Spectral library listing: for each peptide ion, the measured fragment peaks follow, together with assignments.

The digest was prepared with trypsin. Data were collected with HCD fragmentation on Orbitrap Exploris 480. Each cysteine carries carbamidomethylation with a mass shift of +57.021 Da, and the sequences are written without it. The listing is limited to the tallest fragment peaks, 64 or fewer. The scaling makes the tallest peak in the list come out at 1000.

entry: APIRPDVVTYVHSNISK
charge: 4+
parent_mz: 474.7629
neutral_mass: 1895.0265
Mz: [129.100,685.355,456.999,136.074,325.696,371.223,147.111,678.383,234.141,133.084,290.161,457.251,343.181,548.295,779.461,130.085,339.695,439.754,141.100,579.318,576.978,120.080,524.766,283.169,739.879,860.487,576.651,270.162,650.355,749.420,761.439,432.762,676.401,237.121,452.492,173.127,1048.552,1140.615,169.094,177.111,878.488,316.691,393.215,694.406,784.422,381.226,778.447,777.455,201.120,722.429,516.241,175.117,248.154,202.078,442.486,424.252,431.250,120.231]
height: [1000,995,964,917,913,898,699,590,548,528,515,514,505,494,479,451,435,409,407,403,386,366,364,325,310,301,288,284,283,280,278,271,266,262,257,250,246,238,228,220,217,212,207,206,205,201,200,198,192,192,181,169,165,159,152,151,149,149]
ion: ["y1-H2O","y6","y16^4+","Imm-Y",null,null,"y1","internal PIRPDV","y2",null,null,"y16^4+ 13C","y6^2+","y5",null,"y1-NH3",null,null,"a2","internal PIRPD",null,null,"y9^2+",null,null,null,"y15^3+",null,"b6","b7",null,null,null,null,null,null,null,null,"b2",null,null,null,null,null,"y7",null,null,null,null,null,null,null,null,null,null,null,null,null]
Conf.: very high